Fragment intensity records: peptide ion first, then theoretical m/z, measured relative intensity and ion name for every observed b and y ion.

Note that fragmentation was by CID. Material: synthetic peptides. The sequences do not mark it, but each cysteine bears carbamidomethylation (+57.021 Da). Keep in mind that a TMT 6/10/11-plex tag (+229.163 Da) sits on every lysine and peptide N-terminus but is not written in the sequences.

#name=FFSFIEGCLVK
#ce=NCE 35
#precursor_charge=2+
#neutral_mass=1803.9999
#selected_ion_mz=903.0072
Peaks
• 376.276|59 y1
• 377.239|40 b1
• 475.344|27 y2
• 524.307|34 b2
• 588.428|21 y3
• 611.339|35 b3
• 714.892|2 y10 2+
• 748.459|16 y4
• 758.407|55 b4
• 805.480|100 y5
• 871.492|58 b5
• 934.523|67 y6
• 1000.534|82 b6
• 1047.607|47 y7
• 1057.556|15 b7
• 1194.675|30 y8
• 1217.586|22 b8
• 1281.707|46 y9
• 1330.670|31 b9
• 1428.776|45 y10
• 1429.739|75 b10

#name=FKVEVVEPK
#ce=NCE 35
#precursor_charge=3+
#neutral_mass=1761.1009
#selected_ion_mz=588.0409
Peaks
• 237.168|2 y2 2+
• 367.752|9 b2 2+
• 376.276|11 y1
• 377.239|4 b1
• 417.286|13 b3 2+
• 473.328|82 y2
• 481.807|61 b4 2+
• 531.342|60 b5 2+
• 580.876|19 b6 2+
• 602.371|8 y3
• 645.397|100 b7 2+
• 693.442|10 y8 2+
• 701.440|19 y4
• 734.497|1 b2
• 800.508|14 y5
• 833.565|1 b3
• 929.551|4 y6
• 962.608|3 b4
• 1028.619|2 y7
• 1061.676|4 b5
• 1160.744|3 b6
• 1289.787|8 b7

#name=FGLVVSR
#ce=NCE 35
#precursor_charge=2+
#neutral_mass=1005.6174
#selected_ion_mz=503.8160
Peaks
• 175.119|20 y1
• 230.648|30 y4 2+
• 262.151|4 y2
• 361.219|5 y3
• 377.239|18 b1
• 434.260|10 b2
• 460.288|10 y4
• 547.344|46 b3
• 573.372|6 y5
• 630.393|49 y6
• 646.413|100 b4
• 745.481|71 b5
• 832.513|43 b6

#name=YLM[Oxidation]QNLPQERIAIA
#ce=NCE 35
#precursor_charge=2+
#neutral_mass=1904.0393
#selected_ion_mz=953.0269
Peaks
• 393.234|20 b1
• 506.318|20 b2
• 543.361|20 y5
• 700.372|70 y12 2+
• 759.900|20 b10 2+
• 781.412|10 b4
• 816.443|20 b11 2+
• 851.961|90 b12 2+
• 895.455|20 b5
• 897.515|60 y8
• 908.503|100 b13 2+
• 1008.539|40 b6
• 1010.599|20 y9

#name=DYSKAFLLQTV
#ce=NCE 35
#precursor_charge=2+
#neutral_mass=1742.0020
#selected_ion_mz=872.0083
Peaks
• 345.197|6 b1
• 508.260|3 b2
• 512.297|6 b5 2+
• 585.832|42 b6 2+
• 595.292|2 b3
• 642.374|70 b7 2+
• 698.916|84 b8 2+
• 699.913|2 y10 2+
• 762.945|100 b9 2+
• 791.466|25 y7
• 813.469|58 b10 2+
• 952.550|4 b4
• 1023.588|7 b5
• 1148.724|2 y8
• 1170.656|9 b6
• 1235.756|2 y9
• 1283.740|12 b7
• 1396.824|12 b8
• 1398.819|6 y10
• 1524.883|1 b9

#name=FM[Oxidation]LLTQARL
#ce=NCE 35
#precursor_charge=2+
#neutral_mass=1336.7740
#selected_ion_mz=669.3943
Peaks
• 377.239|1 b1
• 603.847|2 b8 2+
• 637.358|100 b3
• 750.442|1 b4

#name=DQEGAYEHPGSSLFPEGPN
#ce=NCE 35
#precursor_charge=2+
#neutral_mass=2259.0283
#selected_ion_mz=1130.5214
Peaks
• 345.197|5 b1
• 473.256|2 b2
• 513.230|46 y5
• 602.298|10 b3
• 628.791|1 b9 2+
• 657.302|3 b10 2+
• 659.320|5 b4
• 660.299|15 y6
• 700.818|5 b11 2+
• 730.357|16 b5
• 744.334|4 b12 2+
• 773.383|3 y7
• 800.876|17 b13 2+
• 829.876|2 y16 2+
• 860.415|17 y8
• 874.410|82 b14 2+
• 893.420|16 b6
• 894.397|4 y17 2+
• 922.936|7 b15 2+
• 947.447|2 y9
• 958.427|3 y18 2+
• 987.458|95 b16 2+
• 1004.468|5 y10
• 1015.968|30 b17 2+
• 1022.463|50 b7
• 1064.495|12 b18 2+
• 1101.521|47 y11
• 1159.522|100 b8
• 1238.580|6 y12
• 1256.574|2 b9
• 1313.596|4 b10
• 1367.623|2 y13
• 1400.628|3 b11
• 1487.660|3 b12
• 1530.686|2 y14
• 1600.744|20 b13
• 1601.723|7 y15
• 1658.745|5 y16
• 1747.812|92 b14
• 1915.846|2 y18

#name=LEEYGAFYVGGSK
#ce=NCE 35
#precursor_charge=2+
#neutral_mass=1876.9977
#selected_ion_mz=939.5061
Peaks
• 343.254|23 b1
• 376.276|17 y1
• 463.308|11 y2
• 472.297|39 b2
• 520.329|20 y3
• 557.808|1 y9 2+
• 577.351|100 y4
• 601.339|61 b3
• 676.419|56 y5
• 703.861|1 y11 2+
• 764.403|47 b4
• 768.383|4 y12 2+
• 821.424|40 b5
• 839.482|70 y6
• 892.461|68 b6
• 986.551|52 y7
• 1039.530|67 b7
• 1057.588|23 y8
• 1114.609|70 y9
• 1202.593|54 b8
• 1277.673|55 y10
• 1301.661|61 b9
• 1358.683|17 b10
• 1406.715|42 y11
• 1415.704|11 b11
• 1502.736|13 b12
• 1535.758|33 y12

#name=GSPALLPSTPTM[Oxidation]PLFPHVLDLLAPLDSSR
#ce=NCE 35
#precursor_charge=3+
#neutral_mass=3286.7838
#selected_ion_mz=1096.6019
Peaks
• 349.183|12 y3
• 374.224|6 b2
• 464.210|4 y4
• 542.314|10 b4
• 655.398|37 b5
• 674.347|53 y6
• 718.399|2 y13 2+
• 745.384|45 y7
• 766.925|33 y14 2+
• 768.482|100 b6
• 840.459|6 y15 2+
• 858.468|20 y8
• 865.534|2 b7
• 945.528|31 y17 2+
• 952.567|8 b8
• 971.552|33 y9
• 995.537|14 b17 2+
• 1019.046|6 y18 2+
• 1045.071|12 b18 2+
• 1053.614|41 b9
• 1069.569|20 y19 2+
• 1086.579|10 y10
• 1118.096|10 y20 2+
• 1159.127|33 b20 2+
• 1168.620|2 y21 2+
• 1199.663|33 y11
• 1215.669|20 b21 2+
• 1251.715|6 b11
• 1260.662|39 y23 2+
• 1272.211|35 b22 2+
• 1298.731|14 y12
• 1307.729|63 b23 2+
• 1317.204|8 y24 2+
• 1398.750|18 b12
• 1412.798|2 b25 2+
• 1435.790|8 y13
• 1457.791|10 y27 2+
• 1470.311|16 b26 2+
• 1501.307|2 y28 2+
• 1532.843|92 y14
• 1557.343|2 b28 2+
• 1608.887|4 b14
• 1679.911|12 y15
• 1755.955|22 b15
• 1890.048|8 y17

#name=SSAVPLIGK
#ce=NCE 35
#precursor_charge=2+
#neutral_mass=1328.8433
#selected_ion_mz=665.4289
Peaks
• 317.202|3 b1
• 376.276|5 y1
• 404.234|5 b2
• 433.297|18 y2
• 475.271|35 b3
• 546.381|18 y3
• 574.340|64 b4
• 659.465|2 y4
• 756.518|100 y5
• 784.477|7 b6
• 855.586|9 y6
• 897.561|8 b7
• 926.624|4 y7
• 954.582|3 b8
• 1013.656|5 y8